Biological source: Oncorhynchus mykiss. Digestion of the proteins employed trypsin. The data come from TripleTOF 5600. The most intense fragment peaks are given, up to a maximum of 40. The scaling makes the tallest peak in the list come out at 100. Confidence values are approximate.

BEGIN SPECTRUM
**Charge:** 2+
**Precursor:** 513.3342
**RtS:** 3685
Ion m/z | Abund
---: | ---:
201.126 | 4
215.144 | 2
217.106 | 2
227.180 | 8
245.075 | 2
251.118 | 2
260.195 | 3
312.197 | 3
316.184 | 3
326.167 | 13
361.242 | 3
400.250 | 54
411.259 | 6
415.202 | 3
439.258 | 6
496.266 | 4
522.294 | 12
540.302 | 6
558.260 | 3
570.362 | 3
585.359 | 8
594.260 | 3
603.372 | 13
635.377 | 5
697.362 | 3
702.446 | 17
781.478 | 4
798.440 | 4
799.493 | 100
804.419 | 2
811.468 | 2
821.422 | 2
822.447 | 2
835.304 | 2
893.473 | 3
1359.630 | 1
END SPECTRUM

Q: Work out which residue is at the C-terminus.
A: That is lysine (K).

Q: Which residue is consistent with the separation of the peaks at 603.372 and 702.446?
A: Spacing 99.074 -> valine (V), residue mass 99.068.

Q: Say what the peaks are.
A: 227.180 -> b2; 260.195 -> y2; 361.242 -> y3; 400.250 -> y7(2+); 439.258 -> internal IPVE; 540.302 -> internal PVELT; 585.359 -> y5-H2O; 603.372 -> y5; 702.446 -> y6; 781.478 -> y7-H2O; 799.493 -> y7

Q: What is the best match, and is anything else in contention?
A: LIPVELTIK [very strong]

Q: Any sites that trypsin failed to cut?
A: Missed sites: 0.

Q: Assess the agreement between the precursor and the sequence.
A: Using the theoretical m/z of 513.3339, one obtains an error of +0.6 ppm.